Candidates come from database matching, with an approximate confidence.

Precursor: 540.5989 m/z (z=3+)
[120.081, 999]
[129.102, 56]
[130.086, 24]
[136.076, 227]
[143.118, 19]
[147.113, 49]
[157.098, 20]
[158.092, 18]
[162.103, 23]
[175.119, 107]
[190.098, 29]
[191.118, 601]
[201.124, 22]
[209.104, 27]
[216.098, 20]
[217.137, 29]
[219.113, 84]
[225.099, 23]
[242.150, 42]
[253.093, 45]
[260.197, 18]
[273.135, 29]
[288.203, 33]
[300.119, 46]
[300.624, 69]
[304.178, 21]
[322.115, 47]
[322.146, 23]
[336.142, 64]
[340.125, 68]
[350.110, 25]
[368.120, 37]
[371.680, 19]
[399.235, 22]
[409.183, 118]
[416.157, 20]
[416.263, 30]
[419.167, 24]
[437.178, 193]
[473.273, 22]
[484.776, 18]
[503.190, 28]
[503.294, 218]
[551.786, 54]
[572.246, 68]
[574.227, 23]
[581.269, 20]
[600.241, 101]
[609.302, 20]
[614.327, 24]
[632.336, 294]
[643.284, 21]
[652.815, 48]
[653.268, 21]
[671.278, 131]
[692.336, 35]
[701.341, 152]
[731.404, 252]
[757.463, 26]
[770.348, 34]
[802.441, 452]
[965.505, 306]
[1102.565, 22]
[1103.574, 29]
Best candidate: AFPSDHYAVESQIR [0.99]
Theoretical neutral mass: 1618.7740 Da; Mass error: +0.6 ppm; Intensity explained: 83%; Cleavages seen: 12 of 13; Residues the ladder does not order: A1-F2
Marked peaks: {"F immonium": 120.081, "Y immonium": 136.076, "y1-NH3": 158.092, "y1": 175.119, "a2": 191.118, "int SQ": 216.098, "b2": 219.113, "int DH-CO": 225.099, "int QI": 242.150, "int DH": 253.093, "y2": 288.203, "int PSD": 300.119, "int SDH-H2O": 322.115, "int SDH": 340.125, "y3-NH3": 399.235, "int DHY": 416.157, "y3": 416.263, "int PSDH": 437.178, "int SDHY": 503.190, "y4": 503.294, "y9(2+)": 551.786, "int PSDHY": 600.241, "y10(2+)": 609.302, "y5-H2O": 614.327, "y5": 632.336, "y11(2+)": 652.815, "int PSDHYA": 671.278, "y12-H2O(2+)": 692.336, "y12(2+)": 701.341, "y6": 731.404, "y7": 802.441, "y8": 965.505, "y9": 1102.565, "y9 isotope": 1103.574}

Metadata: Taxonomy: Dicentrarchus labrax. Sample conditions: material: liver; time: 85 days of feeding. The digestion used trypsin. Spectra from Q Exactive.